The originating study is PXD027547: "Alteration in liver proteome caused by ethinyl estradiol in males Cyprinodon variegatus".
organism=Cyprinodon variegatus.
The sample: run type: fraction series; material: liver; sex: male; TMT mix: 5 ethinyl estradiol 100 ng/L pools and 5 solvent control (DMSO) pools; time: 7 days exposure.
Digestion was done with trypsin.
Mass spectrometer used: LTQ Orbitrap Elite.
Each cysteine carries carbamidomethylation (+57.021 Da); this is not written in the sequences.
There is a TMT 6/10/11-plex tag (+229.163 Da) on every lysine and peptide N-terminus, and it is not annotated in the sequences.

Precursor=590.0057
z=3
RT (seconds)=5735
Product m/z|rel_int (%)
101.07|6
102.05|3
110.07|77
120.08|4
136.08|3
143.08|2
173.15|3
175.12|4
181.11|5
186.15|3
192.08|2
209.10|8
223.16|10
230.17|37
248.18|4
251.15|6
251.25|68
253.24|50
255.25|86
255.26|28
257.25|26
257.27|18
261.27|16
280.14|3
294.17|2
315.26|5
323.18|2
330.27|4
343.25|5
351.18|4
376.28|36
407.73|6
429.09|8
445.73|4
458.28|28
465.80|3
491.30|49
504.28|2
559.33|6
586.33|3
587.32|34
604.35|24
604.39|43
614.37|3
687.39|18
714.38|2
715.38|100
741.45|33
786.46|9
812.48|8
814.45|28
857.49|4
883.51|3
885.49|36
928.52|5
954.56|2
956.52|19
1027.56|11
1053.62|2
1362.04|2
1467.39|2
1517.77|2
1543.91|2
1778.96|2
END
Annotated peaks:
* 101.07 = Q immonium
* 102.05 = E immonium
* 110.07 = H immonium
* 143.08 = internal AA
* 181.11 = internal AH-CO
* 209.10 = internal AH
* 223.16 = internal HL-CO
* 230.17 = cleaved tag
* 251.15 = internal HL
* 280.14 = internal AAH
* 315.26 = a1
* 343.25 = b1
* 351.18 = internal AAAH
* 376.28 = y1
* 458.28 = b2
* 491.30 = y2
* 559.33 = a3
* 587.32 = b3
* 604.39 = y3
* 687.39 = a4
* 715.38 = b4
* 741.45 = y4
* 786.46 = a5
* 812.48 = y5
* 814.45 = b5
* 857.49 = a6
* 883.51 = y6
* 885.49 = b6
* 928.52 = a7
* 954.56 = y7
* 956.52 = b7
* 1027.56 = b8
* 1053.62 = y8
Best hit: LDEQVAAAHLDK
Confidence in the match: near certain
PTMs: only the fixed ones; Formula: C72[13C]8H132N18[15N]2O24; Calculated mass: 1766.9932 Da; Precursor error: +1.1 ppm; Intensity explained: 62%; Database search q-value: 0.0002; Measured neutral mass: 1766.995 Da; Order not fixed by the main ion series: none